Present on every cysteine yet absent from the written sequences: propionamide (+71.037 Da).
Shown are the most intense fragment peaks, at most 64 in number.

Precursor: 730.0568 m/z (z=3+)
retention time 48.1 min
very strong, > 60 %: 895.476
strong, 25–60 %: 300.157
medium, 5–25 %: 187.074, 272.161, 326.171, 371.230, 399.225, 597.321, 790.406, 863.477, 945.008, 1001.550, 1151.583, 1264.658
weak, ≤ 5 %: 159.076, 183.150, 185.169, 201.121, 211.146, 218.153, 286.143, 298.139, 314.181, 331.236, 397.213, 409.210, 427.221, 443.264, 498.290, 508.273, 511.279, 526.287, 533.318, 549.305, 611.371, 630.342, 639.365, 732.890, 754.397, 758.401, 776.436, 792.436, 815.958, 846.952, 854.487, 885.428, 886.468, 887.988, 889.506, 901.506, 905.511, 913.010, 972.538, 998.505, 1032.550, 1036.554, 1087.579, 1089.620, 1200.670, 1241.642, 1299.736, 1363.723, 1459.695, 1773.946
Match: GELVPLDTVLDMIKDAM[Oxidation]IAK - moderate; alternatively GELVPLDTVLDM[Oxidation]IKDAMIAK - very weak
Protein match: Adenylate kinase isoenzyme 1 (AK1, A0A8C4DBM1)
Protein positions: 83-102
Measured neutral mass: 2187.149 Da
Annotation under the best match: 895.476 (y16²⁺), 300.157 (b3), 399.225 (b4), 863.477 (y16-CH4SO²⁺), 187.074 (b2), 945.008 (y17²⁺), 371.230 (a4), 1264.658 (y11), 326.171 (int PLD), 1151.583 (y10), 1001.550 (y18²⁺), 272.161 (a3), 790.406 (y14²⁺), 1200.670 (y11-CH4SO), 886.468 (y16-H2O²⁺), 1087.579 (y10-CH4SO), 427.221 (int PLDT), 754.397 (b14-NH3²⁺), 159.076 (a2), 526.287 (int PLDTV), 218.153 (y2), 846.952 (y15²⁺), 1036.554 (y9), 183.150 (int PL-CO), 630.342 (y17³⁺), 792.436 (y7), 211.146 (int PL), 331.236 (y3), 1299.736 (y12-CH4SO), 732.890 (y13²⁺), 1363.723 (y12), 905.511 (y8), 201.121 (y2-NH3), 549.305 (y5), 913.010 (y17-CH4SO²⁺)

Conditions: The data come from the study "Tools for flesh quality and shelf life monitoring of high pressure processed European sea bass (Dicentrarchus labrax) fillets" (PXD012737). Organism of origin: Dicentrarchus labrax. Sample conditions: run type: pooled QC. The enzyme used for digestion was trypsin. Instrument = TripleTOF 5600.